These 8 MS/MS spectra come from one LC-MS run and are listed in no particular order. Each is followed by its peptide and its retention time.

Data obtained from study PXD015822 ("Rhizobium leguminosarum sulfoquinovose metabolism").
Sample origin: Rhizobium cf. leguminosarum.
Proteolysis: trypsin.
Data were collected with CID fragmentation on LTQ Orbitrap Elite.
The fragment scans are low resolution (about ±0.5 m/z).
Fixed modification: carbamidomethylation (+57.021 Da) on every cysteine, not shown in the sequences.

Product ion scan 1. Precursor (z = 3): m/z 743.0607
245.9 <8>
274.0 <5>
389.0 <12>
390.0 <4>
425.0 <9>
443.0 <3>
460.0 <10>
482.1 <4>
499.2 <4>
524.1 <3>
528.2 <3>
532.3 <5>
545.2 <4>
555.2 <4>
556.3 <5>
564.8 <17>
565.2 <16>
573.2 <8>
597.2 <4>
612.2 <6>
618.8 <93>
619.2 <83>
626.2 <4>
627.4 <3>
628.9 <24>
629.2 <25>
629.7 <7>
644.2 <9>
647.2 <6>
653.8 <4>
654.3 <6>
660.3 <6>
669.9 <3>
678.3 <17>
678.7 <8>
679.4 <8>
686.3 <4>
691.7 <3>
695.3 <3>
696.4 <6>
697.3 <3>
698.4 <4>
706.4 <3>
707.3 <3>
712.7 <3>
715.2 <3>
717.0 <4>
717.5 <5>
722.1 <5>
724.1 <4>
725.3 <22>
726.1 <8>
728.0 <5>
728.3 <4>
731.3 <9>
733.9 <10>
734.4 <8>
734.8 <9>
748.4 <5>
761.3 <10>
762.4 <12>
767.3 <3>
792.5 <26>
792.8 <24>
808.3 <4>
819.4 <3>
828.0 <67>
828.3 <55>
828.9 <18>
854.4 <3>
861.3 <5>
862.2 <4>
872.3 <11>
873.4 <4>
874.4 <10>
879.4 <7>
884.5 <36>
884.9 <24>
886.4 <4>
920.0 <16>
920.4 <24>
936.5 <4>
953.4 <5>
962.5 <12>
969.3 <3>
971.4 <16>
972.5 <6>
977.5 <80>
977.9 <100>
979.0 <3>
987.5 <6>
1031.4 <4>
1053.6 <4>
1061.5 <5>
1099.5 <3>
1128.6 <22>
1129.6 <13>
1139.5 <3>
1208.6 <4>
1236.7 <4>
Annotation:
mz,ion
274.0,b_2+
389.0,b_3+
390.0,b_3+ 13C
460.0,b_4+
532.3,y_4+
564.8,y_10++
573.2,b_5+
628.9,y_11++
644.2,b_6+
647.2,y_5+
678.3,y_12++
748.4,y_6+
792.5,y_14++
828.0,y_15++
854.4,b_8-H2O+
861.3,y_7+
872.3,b_8+
873.4,b_8+ 13C
884.5,y_16++
920.4,y_17++
971.4,b_9+
972.5,b_9+ 13C
977.9,y_18++
1031.4,y_9+
1099.5,b_10+
1128.6,y_10+
1129.6,y_10+ 13C
Putative peptide: CLDALADIVKPGLLTDEIDR (99%)
RT (min): 99.9

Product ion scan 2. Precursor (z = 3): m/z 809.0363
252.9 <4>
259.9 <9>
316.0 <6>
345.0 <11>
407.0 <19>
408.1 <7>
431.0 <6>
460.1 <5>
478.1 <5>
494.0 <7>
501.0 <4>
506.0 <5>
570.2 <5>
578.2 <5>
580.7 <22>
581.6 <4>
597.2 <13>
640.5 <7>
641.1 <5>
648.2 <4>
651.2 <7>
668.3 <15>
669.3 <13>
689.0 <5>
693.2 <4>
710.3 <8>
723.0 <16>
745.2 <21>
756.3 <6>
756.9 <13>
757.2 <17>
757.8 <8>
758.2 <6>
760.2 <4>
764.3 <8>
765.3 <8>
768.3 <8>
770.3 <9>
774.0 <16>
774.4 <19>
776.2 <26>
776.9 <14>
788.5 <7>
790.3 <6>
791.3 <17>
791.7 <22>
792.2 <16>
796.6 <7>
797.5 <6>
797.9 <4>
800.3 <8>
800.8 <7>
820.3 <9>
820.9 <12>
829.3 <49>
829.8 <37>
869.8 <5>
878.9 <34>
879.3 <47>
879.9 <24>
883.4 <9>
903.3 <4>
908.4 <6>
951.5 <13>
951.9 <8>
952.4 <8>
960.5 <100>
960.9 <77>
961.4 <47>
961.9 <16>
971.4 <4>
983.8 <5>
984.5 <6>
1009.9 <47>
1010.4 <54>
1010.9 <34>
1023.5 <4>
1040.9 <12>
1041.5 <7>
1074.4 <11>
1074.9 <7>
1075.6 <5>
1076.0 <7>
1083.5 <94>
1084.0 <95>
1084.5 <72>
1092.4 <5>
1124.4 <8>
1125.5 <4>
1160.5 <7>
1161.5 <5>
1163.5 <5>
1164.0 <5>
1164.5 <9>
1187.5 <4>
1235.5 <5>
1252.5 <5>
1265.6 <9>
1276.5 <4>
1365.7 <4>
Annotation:
mz,ion
259.9,b_2+
345.0,y_3+
407.0,b_3+
408.1,b_3+ 13C
460.1,y_4+
580.7,y_11++
597.2,y_5+
668.3,y_6+
689.0,y_13++
723.0,y_20+++
757.2,y_14++
768.3,b_6+
776.2,y_21+++
800.8,y_15++
820.3,y_16-H2O++
829.3,y_16++
878.9,y_17++
883.4,y_8+
951.5,y_18-H2O++
960.5,y_18++
1010.4,y_19++
1040.9,b_19++
1084.0,y_20++
1160.5,y_11+
1161.5,y_11+ 13C
1163.5,y_21++
1265.6,b_11+
Putative peptide: VCFVYVGSHTDGGYSQAHDLGR (99%)
RT (min): 47.4

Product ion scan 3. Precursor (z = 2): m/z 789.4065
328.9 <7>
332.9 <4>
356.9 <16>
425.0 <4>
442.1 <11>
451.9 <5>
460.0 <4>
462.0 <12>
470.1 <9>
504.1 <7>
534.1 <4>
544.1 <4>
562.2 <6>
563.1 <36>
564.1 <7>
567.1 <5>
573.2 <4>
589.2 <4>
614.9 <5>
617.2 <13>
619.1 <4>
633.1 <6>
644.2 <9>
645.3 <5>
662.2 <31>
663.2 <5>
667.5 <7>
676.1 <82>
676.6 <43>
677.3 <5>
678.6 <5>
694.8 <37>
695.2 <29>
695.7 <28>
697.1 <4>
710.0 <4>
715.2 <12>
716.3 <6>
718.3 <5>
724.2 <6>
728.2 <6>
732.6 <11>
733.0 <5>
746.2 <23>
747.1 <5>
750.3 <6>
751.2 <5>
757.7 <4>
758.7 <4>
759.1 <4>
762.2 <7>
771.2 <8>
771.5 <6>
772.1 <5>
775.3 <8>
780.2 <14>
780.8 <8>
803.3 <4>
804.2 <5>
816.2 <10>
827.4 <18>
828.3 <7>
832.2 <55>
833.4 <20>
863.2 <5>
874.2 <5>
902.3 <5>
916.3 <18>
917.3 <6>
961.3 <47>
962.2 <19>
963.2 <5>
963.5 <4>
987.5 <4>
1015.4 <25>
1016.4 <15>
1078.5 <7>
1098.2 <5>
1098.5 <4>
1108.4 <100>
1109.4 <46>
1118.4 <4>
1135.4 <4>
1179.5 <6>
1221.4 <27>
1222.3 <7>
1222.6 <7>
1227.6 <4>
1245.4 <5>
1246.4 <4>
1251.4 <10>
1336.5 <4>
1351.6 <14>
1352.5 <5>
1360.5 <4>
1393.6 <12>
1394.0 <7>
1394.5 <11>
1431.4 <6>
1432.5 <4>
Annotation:
mz,ion
328.9,a_4+
332.9,y_3+
356.9,b_4+
442.1,a_5+
462.0,y_4+
470.1,b_5+
563.1,y_5+
564.1,y_5+ 13C
589.2,a_6+
617.2,b_6+
644.2,y_6-H2O+
645.3,y_6-H2O+ 13C
662.2,y_6+
663.2,y_6+ 13C
718.3,a_7+
728.2,b_7-H2O+
732.6,y_14++
746.2,b_7+
747.1,b_7+ 13C
780.2,precursor-H2O++
803.3,b_8+
832.2,y_8+
833.4,y_8+ 13C
916.3,b_9+
917.3,b_9+ 13C
961.3,y_9+
962.2,y_9+ 13C
1015.4,b_10+
1016.4,b_10+ 13C
1098.5,b_11-H2O+
1108.4,y_10+
1109.4,y_10+ 13C
1221.4,y_11+
1222.3,y_11+ 13C
1245.4,b_12+
1246.4,b_12+ 13C
1336.5,y_12+
1360.5,b_13+
1393.6,y_13+
Putative peptide: IAGDIFEGLVTEDAK (99%)
RT (min): 87.1

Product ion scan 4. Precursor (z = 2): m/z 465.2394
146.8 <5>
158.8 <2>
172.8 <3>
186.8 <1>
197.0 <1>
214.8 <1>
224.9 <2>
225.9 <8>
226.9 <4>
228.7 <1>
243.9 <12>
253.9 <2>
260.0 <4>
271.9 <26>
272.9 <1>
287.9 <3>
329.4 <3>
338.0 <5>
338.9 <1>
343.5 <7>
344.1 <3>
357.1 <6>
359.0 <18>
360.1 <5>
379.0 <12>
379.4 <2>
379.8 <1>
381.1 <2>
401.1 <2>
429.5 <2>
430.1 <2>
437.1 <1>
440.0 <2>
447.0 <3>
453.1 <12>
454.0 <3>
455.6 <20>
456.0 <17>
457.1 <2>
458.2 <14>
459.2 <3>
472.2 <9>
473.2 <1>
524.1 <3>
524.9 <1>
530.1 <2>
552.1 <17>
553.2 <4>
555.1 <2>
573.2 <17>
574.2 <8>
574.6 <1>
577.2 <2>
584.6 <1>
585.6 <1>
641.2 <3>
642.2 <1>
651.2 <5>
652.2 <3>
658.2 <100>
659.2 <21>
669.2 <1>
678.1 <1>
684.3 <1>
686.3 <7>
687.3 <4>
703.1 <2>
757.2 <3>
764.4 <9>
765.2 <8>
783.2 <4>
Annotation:
mz,ion
146.8,y_1+
243.9,a_3+
253.9,b_3-H2O+
260.0,y_2+
271.9,b_3+
357.1,y_3+
379.0,y_6++
430.1,a_4+
440.0,b_4-H2O+
456.0,precursor-H2O++
458.2,b_4+
459.2,b_4+ 13C
472.2,y_4+
473.2,y_4+ 13C
573.2,b_5+
574.2,b_5+ 13C
641.2,y_5-NH3+
642.2,y_5-NH3+ 13C
658.2,y_5+
659.2,y_5+ 13C
757.2,y_6+
783.2,b_7+
Putative peptide: DGVWDPLK (99%)
RT (min): 66.2

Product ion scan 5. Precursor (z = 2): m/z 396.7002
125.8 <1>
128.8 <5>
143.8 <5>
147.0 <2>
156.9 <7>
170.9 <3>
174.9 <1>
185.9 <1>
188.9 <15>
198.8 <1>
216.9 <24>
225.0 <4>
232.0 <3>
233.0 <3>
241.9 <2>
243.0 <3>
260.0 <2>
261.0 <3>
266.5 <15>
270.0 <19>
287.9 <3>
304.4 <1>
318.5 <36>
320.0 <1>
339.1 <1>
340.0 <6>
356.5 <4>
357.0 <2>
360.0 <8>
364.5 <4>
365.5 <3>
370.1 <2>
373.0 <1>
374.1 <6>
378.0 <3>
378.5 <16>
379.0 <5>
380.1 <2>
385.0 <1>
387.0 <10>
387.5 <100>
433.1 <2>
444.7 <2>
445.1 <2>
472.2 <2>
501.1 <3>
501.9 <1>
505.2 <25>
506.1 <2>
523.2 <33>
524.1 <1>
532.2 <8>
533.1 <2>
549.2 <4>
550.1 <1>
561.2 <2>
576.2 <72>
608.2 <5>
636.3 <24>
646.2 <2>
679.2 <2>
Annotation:
mz,ion
188.9,a_2+
216.9,b_2+
243.0,y_2-NH3+
270.0,b_3-H2O+
287.9,b_3+
374.1,y_3+
387.5,precursor-H2O++
505.2,y_4+
506.1,y_4+ 13C
576.2,y_5+
Putative peptide: DTAMNIK (99%)
RT (min): 22.9

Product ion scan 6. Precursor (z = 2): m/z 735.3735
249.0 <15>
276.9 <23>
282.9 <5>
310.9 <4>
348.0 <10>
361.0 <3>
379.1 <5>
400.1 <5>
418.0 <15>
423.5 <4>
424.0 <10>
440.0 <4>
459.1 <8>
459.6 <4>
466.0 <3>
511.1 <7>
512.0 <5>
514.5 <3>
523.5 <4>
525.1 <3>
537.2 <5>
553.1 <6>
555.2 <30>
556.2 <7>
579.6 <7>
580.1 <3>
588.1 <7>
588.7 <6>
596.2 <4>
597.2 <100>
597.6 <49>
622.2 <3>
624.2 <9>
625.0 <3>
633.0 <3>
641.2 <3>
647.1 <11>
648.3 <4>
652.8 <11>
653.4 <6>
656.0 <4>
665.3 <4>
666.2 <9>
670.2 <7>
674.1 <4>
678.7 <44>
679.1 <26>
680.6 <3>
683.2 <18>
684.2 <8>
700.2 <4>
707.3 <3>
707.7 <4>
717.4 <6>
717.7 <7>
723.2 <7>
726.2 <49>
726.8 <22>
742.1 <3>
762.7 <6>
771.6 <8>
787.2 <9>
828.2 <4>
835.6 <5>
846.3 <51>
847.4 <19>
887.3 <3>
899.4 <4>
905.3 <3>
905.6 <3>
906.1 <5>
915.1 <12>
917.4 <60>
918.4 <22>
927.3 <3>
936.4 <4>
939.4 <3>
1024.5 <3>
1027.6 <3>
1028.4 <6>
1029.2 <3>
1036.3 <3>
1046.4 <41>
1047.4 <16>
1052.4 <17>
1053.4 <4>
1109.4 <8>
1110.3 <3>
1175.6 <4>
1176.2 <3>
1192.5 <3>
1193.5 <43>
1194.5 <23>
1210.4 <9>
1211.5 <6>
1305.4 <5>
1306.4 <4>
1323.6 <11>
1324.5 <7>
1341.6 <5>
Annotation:
mz,ion
249.0,a_2+
276.9,b_2+
361.0,y_3+
400.1,y_4-H2O+
418.0,y_4+
424.0,b_3+
459.1,y_8++
525.1,a_4+
537.2,y_5-H2O+
553.1,b_4+
555.2,y_5+
556.2,y_5+ 13C
596.2,a_5+
597.2,y_10++
624.2,b_5+
625.0,b_5+ 13C
665.3,y_6-H2O+
666.2,y_6-NH3+
678.7,y_11++
683.2,y_6+
684.2,y_6+ 13C
726.2,precursor-H2O++
787.2,b_6+
846.3,y_7+
847.4,y_7+ 13C
887.3,a_7+
899.4,y_8-H2O+
917.4,y_8+
918.4,y_8+ 13C
1028.4,y_9-H2O+
1029.2,y_9-H2O+ 13C
1046.4,y_9+
1047.4,y_9+ 13C
1052.4,b_8+
1053.4,b_8+ 13C
1109.4,b_9+
1110.3,b_9+ 13C
1192.5,b_10-H2O+
1193.5,y_10+
1194.5,y_10+ 13C
1210.4,b_10+
1211.5,b_10+ 13C
1323.6,b_11+
1324.5,b_11+ 13C
Putative peptide: IYFEAYQHGTLK (99%)
RT (min): 42.3

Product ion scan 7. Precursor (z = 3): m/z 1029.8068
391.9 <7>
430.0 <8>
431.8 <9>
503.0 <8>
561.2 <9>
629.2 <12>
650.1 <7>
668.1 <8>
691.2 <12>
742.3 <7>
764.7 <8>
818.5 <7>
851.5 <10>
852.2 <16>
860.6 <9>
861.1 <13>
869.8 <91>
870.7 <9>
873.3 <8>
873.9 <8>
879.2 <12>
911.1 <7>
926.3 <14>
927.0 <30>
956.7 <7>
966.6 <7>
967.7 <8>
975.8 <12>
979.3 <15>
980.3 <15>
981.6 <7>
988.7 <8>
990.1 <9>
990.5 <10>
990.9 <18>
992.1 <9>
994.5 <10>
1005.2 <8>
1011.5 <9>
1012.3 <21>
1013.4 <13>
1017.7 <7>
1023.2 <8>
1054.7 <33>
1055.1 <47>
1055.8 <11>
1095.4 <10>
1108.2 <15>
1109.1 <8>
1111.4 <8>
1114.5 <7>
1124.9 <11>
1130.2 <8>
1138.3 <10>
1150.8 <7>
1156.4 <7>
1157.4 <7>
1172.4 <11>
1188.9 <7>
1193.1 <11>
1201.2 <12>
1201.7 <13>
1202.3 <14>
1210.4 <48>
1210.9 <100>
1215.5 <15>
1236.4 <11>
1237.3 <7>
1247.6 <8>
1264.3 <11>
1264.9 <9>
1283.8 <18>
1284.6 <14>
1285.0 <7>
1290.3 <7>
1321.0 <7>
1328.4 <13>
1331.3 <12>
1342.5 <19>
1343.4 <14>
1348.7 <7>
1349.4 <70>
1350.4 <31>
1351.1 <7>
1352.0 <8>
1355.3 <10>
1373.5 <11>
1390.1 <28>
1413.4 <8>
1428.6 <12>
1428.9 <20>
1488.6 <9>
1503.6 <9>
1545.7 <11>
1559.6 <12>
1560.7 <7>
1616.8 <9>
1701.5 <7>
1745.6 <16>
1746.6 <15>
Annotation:
mz,ion
391.9,b_3+
503.0,b_4-H2O+
650.1,b_5-H2O+
668.1,b_5+
691.2,y_6+
764.7,y_14++
869.8,y_16++
873.3,b_14++
879.2,y_8+
926.3,y_17++
975.8,b_16++
979.3,b_8+
990.5,y_18++
1005.2,y_10-H2O+
1023.2,y_10+
1055.1,y_19++
1108.2,b_9+
1109.1,b_9+ 13C
1111.4,y_20++
1138.3,y_11+
1210.9,y_22++
1236.4,b_10+
1237.3,b_10+ 13C
1264.3,b_22++
1283.8,y_23++
1328.4,b_23++
1342.5,y_13+
1343.4,y_13+ 13C
1348.7,y_24++
1349.4,b_11+
1350.4,b_11+ 13C
1428.9,b_25++
1559.6,b_13+
1560.7,b_13+ 13C
1745.6,b_14+
1746.6,b_14+ 13C
Putative peptide: EFDEFPTLEQLPLWGFDGSSTMQAEGR (99%)
RT (min): 116.9

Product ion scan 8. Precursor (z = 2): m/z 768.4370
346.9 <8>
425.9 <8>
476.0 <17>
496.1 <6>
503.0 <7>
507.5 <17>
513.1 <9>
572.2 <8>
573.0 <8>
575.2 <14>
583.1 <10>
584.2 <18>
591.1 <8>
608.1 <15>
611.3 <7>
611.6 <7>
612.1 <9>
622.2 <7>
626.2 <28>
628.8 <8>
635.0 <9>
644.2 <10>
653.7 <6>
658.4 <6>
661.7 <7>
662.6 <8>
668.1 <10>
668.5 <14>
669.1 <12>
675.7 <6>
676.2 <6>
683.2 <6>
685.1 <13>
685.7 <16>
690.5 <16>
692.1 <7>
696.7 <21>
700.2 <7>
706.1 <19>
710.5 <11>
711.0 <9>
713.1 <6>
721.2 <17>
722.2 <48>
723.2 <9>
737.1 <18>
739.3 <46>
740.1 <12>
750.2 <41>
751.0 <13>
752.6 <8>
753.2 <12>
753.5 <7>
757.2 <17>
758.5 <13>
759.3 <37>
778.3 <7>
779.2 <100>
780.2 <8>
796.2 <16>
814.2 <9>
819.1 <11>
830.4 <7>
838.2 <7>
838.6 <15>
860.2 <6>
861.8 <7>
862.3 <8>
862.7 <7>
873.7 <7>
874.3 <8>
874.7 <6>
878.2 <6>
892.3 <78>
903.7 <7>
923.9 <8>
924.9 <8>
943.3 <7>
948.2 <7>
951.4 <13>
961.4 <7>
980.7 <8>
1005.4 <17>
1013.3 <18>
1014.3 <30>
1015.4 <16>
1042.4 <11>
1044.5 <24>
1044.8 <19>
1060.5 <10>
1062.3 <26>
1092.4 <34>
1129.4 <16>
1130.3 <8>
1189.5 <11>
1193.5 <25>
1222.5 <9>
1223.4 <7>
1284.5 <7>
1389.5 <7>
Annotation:
mz,ion
346.9,y_3+
476.0,y_4+
513.1,b_6-H2O+
575.2,y_5+
626.2,b_7-H2O+
644.2,b_7+
653.7,y_12++
722.2,y_6+
723.2,y_6+ 13C
739.3,b_8-H2O+
740.1,b_8-H2O+ 13C
757.2,b_8+
759.3,precursor-H2O++
779.2,y_7+
780.2,y_7+ 13C
796.2,b_9-H2O+
814.2,b_9+
874.3,y_8-H2O+
892.3,y_8+
943.3,b_10-H2O+
961.4,b_10+
1005.4,y_9+
1042.4,b_11-H2O+
1060.5,b_11+
1092.4,y_10+
1189.5,b_12+
1193.5,y_11+
1284.5,b_13-H2O+
1389.5,b_14+
Putative peptide: GTALTSIIGFVELSK (99%)
RT (min): 107.1